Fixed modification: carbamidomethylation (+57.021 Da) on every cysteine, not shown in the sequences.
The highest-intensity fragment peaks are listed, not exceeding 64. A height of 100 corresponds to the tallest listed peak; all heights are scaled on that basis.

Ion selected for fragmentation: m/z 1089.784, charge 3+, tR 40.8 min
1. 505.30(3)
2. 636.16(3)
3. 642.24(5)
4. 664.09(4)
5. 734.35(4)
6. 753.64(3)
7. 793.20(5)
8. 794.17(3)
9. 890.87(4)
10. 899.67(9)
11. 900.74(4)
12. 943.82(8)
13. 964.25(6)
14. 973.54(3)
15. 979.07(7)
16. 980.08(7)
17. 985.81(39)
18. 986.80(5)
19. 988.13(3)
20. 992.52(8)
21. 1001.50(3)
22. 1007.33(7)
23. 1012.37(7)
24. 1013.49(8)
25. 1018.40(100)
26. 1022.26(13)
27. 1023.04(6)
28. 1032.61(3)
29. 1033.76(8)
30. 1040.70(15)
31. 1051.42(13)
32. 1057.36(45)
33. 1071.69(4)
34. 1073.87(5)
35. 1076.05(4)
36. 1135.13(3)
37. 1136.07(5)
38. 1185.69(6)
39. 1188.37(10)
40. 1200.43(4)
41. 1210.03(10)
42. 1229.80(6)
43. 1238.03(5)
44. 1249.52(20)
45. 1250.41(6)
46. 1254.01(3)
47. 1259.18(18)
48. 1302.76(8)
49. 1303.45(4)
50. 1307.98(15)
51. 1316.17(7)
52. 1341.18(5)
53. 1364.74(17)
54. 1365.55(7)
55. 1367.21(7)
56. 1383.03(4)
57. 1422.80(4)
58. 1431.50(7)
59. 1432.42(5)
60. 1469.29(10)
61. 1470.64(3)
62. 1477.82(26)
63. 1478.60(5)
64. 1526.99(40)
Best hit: SQPQVLVEQSQSAS(+79.97)GRDS(+79.97)DTDVEEESSGR
ID confidence: 30%
Not ruled out: SQPQVLVEQSQSAS(+79.97)GRDSDT(+79.97)DVEEESSGR (30%); SQPQVLVEQSQS(+79.97)ASGRDS(+79.97)DTDVEEESSGR (10%); SQPQVLVEQSQS(+79.97)ASGRDSDT(+79.97)DVEEESSGR (10%); something else (20%)
Localization is not certain.
Source protein: Mediator of DNA damage checkpoint protein 1 (Mdc1, Q5PSV9) | Organism: Mus musculus | Observed mass: 3266.330 Da
Ion assignments for the leading candidate:
1. 505.30(3) = unassigned
2. 636.16(3) = unassigned
3. 642.24(5) = unassigned
4. 664.09(4) = unassigned
5. 734.35(4) = b7-H2O+
6. 753.64(3) = unassigned
7. 793.20(5) = y7+
8. 794.17(3) = y7+ iso1
9. 890.87(4) = unassigned
10. 899.67(9) = unassigned
11. 900.74(4) = unassigned
12. 943.82(8) = y16++
13. 964.25(6) = unassigned
14. 973.54(3) = y18-H3PO4++
15. 979.07(7) = y17++
16. 980.08(7) = unassigned
17. 985.81(39) = y26+++ or y27-H3PO4+++
18. 986.80(5) = unassigned
19. 988.13(3) = unassigned
20. 992.52(8) = b9-NH3+
21. 1001.50(3) = unassigned
22. 1007.33(7) = y9+
23. 1012.37(7) = unassigned
24. 1013.49(8) = y18-H2O++
25. 1018.40(100) = y27+++
26. 1022.26(13) = y18++
27. 1023.04(6) = unassigned
28. 1032.61(3) = unassigned
29. 1033.76(8) = unassigned
30. 1040.70(15) = unassigned
31. 1051.42(13) = unassigned
32. 1057.36(45) = precursor-H3PO4+++
33. 1071.69(4) = unassigned
34. 1073.87(5) = unassigned
35. 1076.05(4) = unassigned
36. 1135.13(3) = unassigned
37. 1136.07(5) = unassigned
38. 1185.69(6) = unassigned
39. 1188.37(10) = b21++
40. 1200.43(4) = unassigned
41. 1210.03(10) = unassigned
42. 1229.80(6) = unassigned
43. 1238.03(5) = b22++
44. 1249.52(20) = y22-H2O++
45. 1250.41(6) = unassigned
46. 1254.01(3) = unassigned
47. 1259.18(18) = unassigned
48. 1302.76(8) = b23++
49. 1303.45(4) = unassigned
50. 1307.98(15) = y23++
51. 1316.17(7) = unassigned
52. 1341.18(5) = unassigned
53. 1364.74(17) = y24++ or b13-H2O+
54. 1365.55(7) = unassigned
55. 1367.21(7) = b24++
56. 1383.03(4) = unassigned
57. 1422.80(4) = unassigned
58. 1431.50(7) = b25++
59. 1432.42(5) = unassigned
60. 1469.29(10) = y26-H2O++
61. 1470.64(3) = unassigned
62. 1477.82(26) = y27-H3PO4++ or y26++
63. 1478.60(5) = unassigned
64. 1526.99(40) = y27++

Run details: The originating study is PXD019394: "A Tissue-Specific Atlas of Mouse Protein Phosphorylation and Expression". This one is from Mus musculus. Sample details: run type: fraction series; material: testis; extract: phosphopeptides, SCX-IMAC enrichment; fraction: 5. Digested with trypsin. Spectra were recorded on LTQ Orbitrap using CID fragmentation. The fragment scans are low resolution (about ±0.5 m/z).